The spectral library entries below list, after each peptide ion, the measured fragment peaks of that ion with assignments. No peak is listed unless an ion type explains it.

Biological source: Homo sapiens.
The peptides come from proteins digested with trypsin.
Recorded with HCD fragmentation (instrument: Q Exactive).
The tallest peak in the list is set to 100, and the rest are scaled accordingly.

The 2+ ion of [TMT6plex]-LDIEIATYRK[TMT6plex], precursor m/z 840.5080
(230.1700 100) [whole tag]
(315.2589 20) [a1+]
(343.2535 21) [b1+]
(376.2756 35) [y1+]
(458.2810 81) [b2+]
(515.3515 5) [y2-NH3+]
(571.3647 10) [b3+]
(611.8708 25) [y8++]
(672.4133 9) [a4+]
(678.4151 4) [y3-NH3+]
(700.4072 34) [b4+]
(779.4578 5) [y4-NH3+]
(813.4897 10) [b5+]
(831.4979 13) [prec-H2O++]
(831.9953 64) [prec-NH3++]
(850.4986 9) [y5-NH3+]
(867.5230 12) [y5+]
(884.5264 12) [b6+]
(963.5822 9) [y6-NH3+]
(980.6010 23) [y6+]
(985.5776 5) [b7+]
(1109.6471 19) [y7+]
(1205.7070 8) [y8-NH3+]
(1222.7327 45) [y8+]
(1320.7345 7) [y9-NH3+]
(1337.7620 22) [y9+]
Confidence: 99%

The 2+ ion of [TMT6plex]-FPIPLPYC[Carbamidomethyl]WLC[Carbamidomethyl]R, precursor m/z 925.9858
(159.0919 4) [imm. W]
(175.1191 7) [y1+]
(183.1495 14) [internal-PI-CO]
(211.1445 9) [internal-PI]
(230.1704 100) [whole tag]
(233.1286 5) [internal-PY-CO]
(261.1237 5) [internal-PY]
(308.1976 4) [internal-PIP]
(318.1240 5) [y2-NH3+]
(335.1497 3) [y2+]
(347.1177 4) [internal-C[Carbamidomethyl]W]
(349.2440 44) [a1+]
(377.2390 56) [b1+]
(421.1545 14) [internal-PYC[Carbamidomethyl]]
(460.2019 4) [internal-C[Carbamidomethyl]WL]
(474.2919 18) [b2+]
(527.7340 4) [y7++]
(559.3809 14) [a3+]
(587.3763 22) [b3+]
(607.2333 6) [internal-PYC[Carbamidomethyl]W]
(634.3133 3) [y4+]
(720.3185 6) [internal-PYC[Carbamidomethyl]WL]
(769.5182 5) [a5+]
(797.5132 13) [b5+]
(1037.4349 7) [y7-NH3+]
(1054.4609 21) [y7+]
(1167.5522 3) [y8+]
(1247.5714 6) [y9-NH3+]
(1264.5968 45) [y9+]
(1377.6821 5) [y10+]
(1474.7346 67) [y11+]
Confidence: 99%

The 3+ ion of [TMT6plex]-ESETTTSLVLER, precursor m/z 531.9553
(173.1285 17) [internal-SL-CO]
(175.1190 62) [y1+]
(201.1237 13) [internal-SL]
(230.1701 100) [whole tag]
(304.1619 12) [y2+]
(359.2129 29) [b1+]
(400.2194 13) [y3-NH3+]
(417.2459 42) [y3+]
(446.2443 30) [b2+]
(516.3140 72) [y4+]
(547.2918 23) [a3+]
(575.2877 69) [b3+]
(629.3976 36) [y5+]
(648.3389 10) [a4+]
(658.3229 29) [b4-H2O+]
(676.3342 38) [b4+]
(716.4299 47) [y6+]
(759.3702 20) [b5-H2O+]
(777.3816 17) [b5+]
(817.4781 27) [y7+]
(947.4501 15) [b7-H2O+]
Confidence: 99%

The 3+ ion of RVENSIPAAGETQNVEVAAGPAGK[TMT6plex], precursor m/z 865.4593
(155.0813 16) [internal-GP]
(230.1699 22) [whole tag]
(301.1968 14) [y4++]
(376.2760 17) [y1+]
(426.1972 15) [internal-PAAGE]
(433.2970 37) [y2+]
(504.3333 14) [y3+]
(586.2947 25) [b5+]
(601.3870 89) [y4+]
(658.4086 100) [y5+]
(671.3832 54) [a6+]
(699.3783 88) [b6+]
(729.4455 43) [y6+]
(800.4857 38) [y7+]
(867.4698 26) [b8+]
(899.5529 14) [y8+]
(938.5049 28) [b9+]
(995.5241 12) [b10+]
(1124.5695 15) [b11+]
Confidence: 99%

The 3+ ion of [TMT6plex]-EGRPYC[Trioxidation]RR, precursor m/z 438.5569
(136.0757 21) [imm. Y]
(166.1134 20) [y2++]
(175.1189 100) [y1+]
(230.1701 47) [whole tag]
(286.6709 66) [b3++]
(314.1930 48) [y2-NH3+]
(331.2182 8) [y2+]
(359.2133 8) [b1+]
(416.2356 11) [b2+]
(416.7278 30) [b5++]
(465.1861 11) [y3-NH3+]
(478.2296 9) [y7++]
(482.2126 37) [y3+]
(555.3083 47) [b3-NH3+]
(645.2794 8) [y4+]
(725.3048 10) [y5-NH3+]
(742.3309 9) [y5+]
Confidence: 90%